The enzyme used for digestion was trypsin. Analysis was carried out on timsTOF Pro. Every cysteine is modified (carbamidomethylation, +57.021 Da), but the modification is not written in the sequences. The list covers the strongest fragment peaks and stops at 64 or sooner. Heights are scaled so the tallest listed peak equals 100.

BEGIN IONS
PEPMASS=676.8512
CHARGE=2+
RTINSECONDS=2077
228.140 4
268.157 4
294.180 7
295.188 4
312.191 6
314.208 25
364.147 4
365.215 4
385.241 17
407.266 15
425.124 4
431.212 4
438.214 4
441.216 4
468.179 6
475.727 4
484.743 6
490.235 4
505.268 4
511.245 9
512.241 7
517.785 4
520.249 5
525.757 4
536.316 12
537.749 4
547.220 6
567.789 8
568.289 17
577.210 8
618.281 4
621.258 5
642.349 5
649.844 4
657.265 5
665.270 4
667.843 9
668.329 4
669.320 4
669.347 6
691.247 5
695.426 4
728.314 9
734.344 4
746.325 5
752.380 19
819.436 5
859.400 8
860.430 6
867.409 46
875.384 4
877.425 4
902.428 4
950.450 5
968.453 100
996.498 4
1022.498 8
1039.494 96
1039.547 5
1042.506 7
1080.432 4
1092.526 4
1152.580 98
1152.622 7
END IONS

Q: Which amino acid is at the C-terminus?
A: K (lysine).

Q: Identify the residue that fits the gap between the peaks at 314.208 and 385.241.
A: The gap is 71.033, which matches alanine (A), residue mass 71.037.

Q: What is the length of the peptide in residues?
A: Its length is 12 residues.

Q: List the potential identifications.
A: TVIATDSEEIFK
Est. probability: 99%

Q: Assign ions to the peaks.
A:
294.180: y2
314.208: b3
385.241: b4
407.266: y3
475.727: y8-H2O++
511.245: y9-H2O++
520.249: y9++
536.316: y4
567.789: y10-H2O++
568.289: y10-NH3++
667.843: precursor-H2O++
668.329: precursor-NH3++
752.380: y6
867.409: y7
950.450: y8-H2O
968.453: y8
1039.494: y9
1152.580: y10

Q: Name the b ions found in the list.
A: b3 and b4.

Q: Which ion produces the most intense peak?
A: Ion: y8. m/z: 968.453. Corresponds to the last 8 residues (TDSEEIFK), charge 1+.